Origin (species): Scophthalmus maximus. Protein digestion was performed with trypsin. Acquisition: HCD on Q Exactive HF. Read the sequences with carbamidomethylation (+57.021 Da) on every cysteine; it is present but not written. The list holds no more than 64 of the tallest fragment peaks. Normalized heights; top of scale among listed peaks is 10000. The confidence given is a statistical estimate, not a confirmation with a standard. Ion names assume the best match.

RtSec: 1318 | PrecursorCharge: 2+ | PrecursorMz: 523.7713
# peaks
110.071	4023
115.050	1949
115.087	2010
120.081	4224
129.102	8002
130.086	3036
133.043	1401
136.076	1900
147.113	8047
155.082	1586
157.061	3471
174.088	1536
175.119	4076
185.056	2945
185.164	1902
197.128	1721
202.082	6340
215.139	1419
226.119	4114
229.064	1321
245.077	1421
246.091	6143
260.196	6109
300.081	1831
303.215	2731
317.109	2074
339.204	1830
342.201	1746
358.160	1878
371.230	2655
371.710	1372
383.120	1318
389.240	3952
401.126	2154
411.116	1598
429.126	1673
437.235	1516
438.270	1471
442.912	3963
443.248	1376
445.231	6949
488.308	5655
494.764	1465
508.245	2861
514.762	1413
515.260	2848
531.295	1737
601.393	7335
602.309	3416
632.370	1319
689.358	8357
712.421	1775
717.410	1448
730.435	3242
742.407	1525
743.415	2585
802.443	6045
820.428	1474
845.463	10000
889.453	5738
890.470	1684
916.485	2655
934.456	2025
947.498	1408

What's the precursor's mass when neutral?
Using (m/z − 1.00728) × 2, the mass is 1045.528 Da.

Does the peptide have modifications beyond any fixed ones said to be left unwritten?
No modification to report.

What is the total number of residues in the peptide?
Length: 9 residues.

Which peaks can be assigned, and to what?
129.10 -> y1-H2O; 130.09 -> y1-NH3; 147.11 -> y1; 174.09 -> a2; 185.06 -> b2-NH3; 202.08 -> b2; 260.20 -> y2; 300.08 -> b3-NH3; 317.11 -> b3; 342.20 -> internal ELV; 358.16 -> internal DEL; 371.23 -> y3-H2O; 389.24 -> y3; 429.13 -> b4-NH3; 488.31 -> y4; 514.76 -> parent-H2O²⁺; 515.26 -> parent-NH3²⁺; 601.39 -> y5; 712.42 -> y6-H2O; 730.44 -> y6; 845.46 -> y7

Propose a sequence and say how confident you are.
1) SNDELVEIK [0.99]

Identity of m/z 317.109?
The ion at m/z 317.109 is b3, corresponding to the first 3 residues (SND), charge 1+.

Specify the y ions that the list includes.
y1, y2, y3, y4, y5, y6 and y7.